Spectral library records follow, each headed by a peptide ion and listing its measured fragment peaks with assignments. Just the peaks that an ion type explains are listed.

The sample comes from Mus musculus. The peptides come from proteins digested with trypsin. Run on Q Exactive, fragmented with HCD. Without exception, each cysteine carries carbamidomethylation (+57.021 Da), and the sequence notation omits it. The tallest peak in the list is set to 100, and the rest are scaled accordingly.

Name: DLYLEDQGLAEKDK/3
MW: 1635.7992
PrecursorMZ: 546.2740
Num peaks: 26
129.102 19 y1-H2O+
130.086 5 y1-NH3+
136.076 64 immonium Y
147.113 16 y1+
201.123 100 a2+
215.139 12 internal LE-CO
216.098 7 internal DQ-CO
229.118 19 b2+
242.150 9 internal GLA
243.135 11 internal LE
244.092 8 internal DQ
245.077 6 internal ED
249.160 37 internal LY-CO
262.142 6 y2+
277.154 12 internal LY
372.223 4 y3-H2O+
390.236 6 y3+
557.771 12 y10-H2O++
566.783 9 y10++
590.313 10 y5+
623.319 18 y11++
704.847 26 y12++
760.420 15 y7+
888.487 6 y8+
1003.507 12 y9+
1132.537 12 y10+
Conf.: 0.99